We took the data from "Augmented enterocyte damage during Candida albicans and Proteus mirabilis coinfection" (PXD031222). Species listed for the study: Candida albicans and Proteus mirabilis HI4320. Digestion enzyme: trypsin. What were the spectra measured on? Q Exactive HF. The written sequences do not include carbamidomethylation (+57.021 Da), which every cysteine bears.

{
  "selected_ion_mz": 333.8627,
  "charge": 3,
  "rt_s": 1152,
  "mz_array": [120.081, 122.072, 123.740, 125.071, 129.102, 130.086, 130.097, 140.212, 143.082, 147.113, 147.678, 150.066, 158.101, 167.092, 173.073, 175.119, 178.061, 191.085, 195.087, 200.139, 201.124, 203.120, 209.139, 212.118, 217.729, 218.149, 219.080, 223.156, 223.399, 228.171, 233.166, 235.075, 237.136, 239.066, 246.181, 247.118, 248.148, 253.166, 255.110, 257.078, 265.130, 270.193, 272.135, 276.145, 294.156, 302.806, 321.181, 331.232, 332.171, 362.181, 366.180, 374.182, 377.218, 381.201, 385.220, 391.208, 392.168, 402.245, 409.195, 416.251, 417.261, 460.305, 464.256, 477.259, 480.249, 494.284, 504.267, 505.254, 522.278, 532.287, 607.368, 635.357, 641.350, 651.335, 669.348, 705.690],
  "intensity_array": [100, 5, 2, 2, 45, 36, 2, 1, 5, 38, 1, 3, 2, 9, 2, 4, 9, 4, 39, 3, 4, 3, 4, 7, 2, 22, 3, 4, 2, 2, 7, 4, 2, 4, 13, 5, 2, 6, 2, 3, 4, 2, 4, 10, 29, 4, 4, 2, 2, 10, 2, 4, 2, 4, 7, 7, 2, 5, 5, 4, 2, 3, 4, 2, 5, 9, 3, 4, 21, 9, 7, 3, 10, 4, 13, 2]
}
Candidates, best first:
#1 FIRDHIAK: almost certain, 99%
Modifications: none
Formula: C46H74N14O11
Matched intensity: 53%
From protein: Triosephosphate isomerase (tpiA, B4F161)
Protein positions: 189-196
Taxon: Proteus mirabilis
Fragment annotation: 147.113 is y1 | 218.149 is y2 | 331.232 is y3 | 417.261 is b3 | 532.287 is b4 | 669.348 is b5 | 129.102 is y1-H2O | 130.086 is y1-NH3 | 200.139 is y2-H2O | 201.124 is y2-NH3 | 651.335 is b5-H2O | 233.166 is a2 | 641.350 is a5 | 366.180 is internal DHI | 385.220 is internal IRD | 409.195 is internal RDH | 522.278 is internal IRDH | 120.081 is imm F
Probable second peptide in the scan: GHVPM(ox)SMVK (3+, m/z 334.50): 195.087 is b2 | 246.181 is y2 | 294.156 is b3 | 377.218 is y3 | 391.208 is b4 | 464.256 is y4